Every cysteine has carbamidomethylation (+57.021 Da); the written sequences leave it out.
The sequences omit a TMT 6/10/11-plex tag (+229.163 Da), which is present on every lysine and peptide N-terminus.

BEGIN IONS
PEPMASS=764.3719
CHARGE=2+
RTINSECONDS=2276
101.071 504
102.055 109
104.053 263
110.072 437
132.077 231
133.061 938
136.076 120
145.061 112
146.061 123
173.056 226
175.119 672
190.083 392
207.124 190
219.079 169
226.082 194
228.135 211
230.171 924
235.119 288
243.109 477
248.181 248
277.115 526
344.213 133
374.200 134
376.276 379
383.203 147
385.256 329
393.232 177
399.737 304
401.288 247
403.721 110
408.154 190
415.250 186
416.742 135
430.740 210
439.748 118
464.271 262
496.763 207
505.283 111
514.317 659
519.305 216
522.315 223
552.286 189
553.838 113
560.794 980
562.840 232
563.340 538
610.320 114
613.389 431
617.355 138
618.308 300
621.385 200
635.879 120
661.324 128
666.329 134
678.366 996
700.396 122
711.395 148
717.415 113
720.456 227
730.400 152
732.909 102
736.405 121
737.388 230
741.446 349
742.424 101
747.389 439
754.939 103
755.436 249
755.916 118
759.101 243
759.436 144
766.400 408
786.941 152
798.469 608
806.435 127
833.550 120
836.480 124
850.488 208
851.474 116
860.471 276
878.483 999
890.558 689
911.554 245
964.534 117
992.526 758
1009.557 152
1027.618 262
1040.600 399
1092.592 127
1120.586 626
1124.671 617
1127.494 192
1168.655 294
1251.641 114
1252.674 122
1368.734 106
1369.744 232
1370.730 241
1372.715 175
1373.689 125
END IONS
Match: YAVDSLNQMSGN [99%]
Modifications: only the fixed ones; Calculated monoisotopic mass: 1526.7238 Da; Mass error: +3.6 ppm; Explained intensity: 34%; Cleavages seen: 10 of 11; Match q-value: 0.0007; Protein match: Iron-sulfur clusters transporter ABCB7, mitochondrial (Abcb7, Q704E8); Protein positions: 163-174; Neutral mass: 1526.729 Da; Order not fixed by the main ion series: S5-L6
Fragment ions: imm(Q) = 101.071; imm(M) = 104.053; y1 = 133.061; imm(Y) = 136.076; y2-NH3 = 173.056; y2 = 190.083; tag ion = 230.171; y3 = 277.115; b1 = 393.232; y4 = 408.154; b2 = 464.271; b3 = 563.340; b4 = 678.366; b5-H2O = 747.389; a6 = 850.488; b6-H2O = 860.471; b6 = 878.483; a7 = 964.534; b7 = 992.526; a8 = 1092.592; b8 = 1120.586

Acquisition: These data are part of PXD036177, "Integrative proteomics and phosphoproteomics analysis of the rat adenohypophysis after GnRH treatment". The specimen is from Rattus norvegicus. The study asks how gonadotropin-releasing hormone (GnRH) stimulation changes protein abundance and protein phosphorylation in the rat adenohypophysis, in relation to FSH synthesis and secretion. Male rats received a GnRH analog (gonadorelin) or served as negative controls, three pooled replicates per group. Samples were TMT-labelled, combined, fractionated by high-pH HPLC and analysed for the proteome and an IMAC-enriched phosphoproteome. Experimental condition: material: adenohypophysis; multiplexed conditions: negative control and GnRH (gonadorelin) treated. Digest: trypsin. Acquired on Q Exactive HF with HCD.